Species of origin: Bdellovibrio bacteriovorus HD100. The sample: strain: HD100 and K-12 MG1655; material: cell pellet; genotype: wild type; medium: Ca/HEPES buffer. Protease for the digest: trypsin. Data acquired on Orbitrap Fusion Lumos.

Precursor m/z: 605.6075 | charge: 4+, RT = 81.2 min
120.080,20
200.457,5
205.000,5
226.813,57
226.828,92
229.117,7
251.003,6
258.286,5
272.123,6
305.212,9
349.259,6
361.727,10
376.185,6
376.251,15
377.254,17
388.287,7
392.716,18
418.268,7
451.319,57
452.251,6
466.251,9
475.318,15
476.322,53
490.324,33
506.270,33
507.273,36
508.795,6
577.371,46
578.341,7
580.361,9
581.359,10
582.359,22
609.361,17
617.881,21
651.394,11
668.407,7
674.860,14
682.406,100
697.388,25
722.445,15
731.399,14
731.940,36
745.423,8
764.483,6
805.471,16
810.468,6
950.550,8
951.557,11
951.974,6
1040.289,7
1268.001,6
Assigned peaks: b7++ = 682.406, y1 = 451.319, b8++ = 731.940, b3++ = 490.324, y3 = 697.388, y2 = 582.359, b6++ = 617.881, imm(F) = 120.080, b9++ = 805.471, tag ion = 305.212, y4 = 810.468, int EVF = 376.185
Match: (tmtpro)-EIK(tmtpro)PSAEVFLDMK(tmtpro)
Confidence: 0.99
Modified residues: a TMTpro tag on the N-terminus, a TMTpro tag on K3 and a TMTpro tag on K13
Chemical formula: C92[13C]21H186N18[15N]6O30S
Calculated monoisotopic mass: 2418.4014 Da
Precursor mass error: -0.2 ppm
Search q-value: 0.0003
Observed mass: 2418.401 Da